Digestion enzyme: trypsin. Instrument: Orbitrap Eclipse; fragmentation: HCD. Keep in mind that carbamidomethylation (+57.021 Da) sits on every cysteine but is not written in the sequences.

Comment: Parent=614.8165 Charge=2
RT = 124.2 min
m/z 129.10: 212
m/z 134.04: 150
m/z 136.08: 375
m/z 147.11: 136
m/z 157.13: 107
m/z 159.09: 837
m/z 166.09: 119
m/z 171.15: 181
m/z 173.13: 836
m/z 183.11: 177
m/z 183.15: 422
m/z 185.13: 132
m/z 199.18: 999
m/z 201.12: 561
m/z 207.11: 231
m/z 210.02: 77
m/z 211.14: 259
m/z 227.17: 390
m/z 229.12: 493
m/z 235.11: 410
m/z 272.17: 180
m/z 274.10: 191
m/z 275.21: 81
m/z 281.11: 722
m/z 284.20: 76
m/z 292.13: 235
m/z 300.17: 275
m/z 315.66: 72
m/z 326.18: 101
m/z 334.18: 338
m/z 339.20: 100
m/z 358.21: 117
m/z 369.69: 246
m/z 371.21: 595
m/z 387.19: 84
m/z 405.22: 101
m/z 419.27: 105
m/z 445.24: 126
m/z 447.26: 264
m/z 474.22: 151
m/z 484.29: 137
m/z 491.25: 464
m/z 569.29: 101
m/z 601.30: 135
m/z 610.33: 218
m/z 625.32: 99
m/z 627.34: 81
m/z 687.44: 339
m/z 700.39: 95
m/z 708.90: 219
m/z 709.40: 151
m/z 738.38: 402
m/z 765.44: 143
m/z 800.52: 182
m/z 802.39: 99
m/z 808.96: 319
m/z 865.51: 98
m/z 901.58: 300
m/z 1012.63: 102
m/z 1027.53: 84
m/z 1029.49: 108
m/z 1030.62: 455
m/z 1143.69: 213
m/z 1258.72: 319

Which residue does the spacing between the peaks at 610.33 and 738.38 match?
Taking the difference yields 128.05, in agreement with glutamine (Q), residue mass 128.06.

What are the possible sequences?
{"YAVLYQPLFD": "99%"}

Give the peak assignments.
281.11 is y(2), 491.25 is y(4), 235.11 is b(2), 738.38 is b(6), 136.08 is Y immonium, 334.18 is b(3), 447.26 is b(4), 207.11 is a(2), 610.33 is b(5), 134.04 is y(1), 601.30 is y(5)-H2O, 358.21 is int(PLF), 419.27 is a(4), 339.20 is int(QPL), 284.20 is int(AVL)

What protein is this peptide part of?
Nucleosome assembly protein 1-like 1 isoform 1 (H671_1g2981, A0A061IHW7), residues 147 to 156 (other genes whose proteins hold it: 6).

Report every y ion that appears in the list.
y1, y2 and y4.

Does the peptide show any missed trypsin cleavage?
None were missed.

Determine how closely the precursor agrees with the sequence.
The mass error is +0.7 ppm, as the calculated m/z is 614.8161.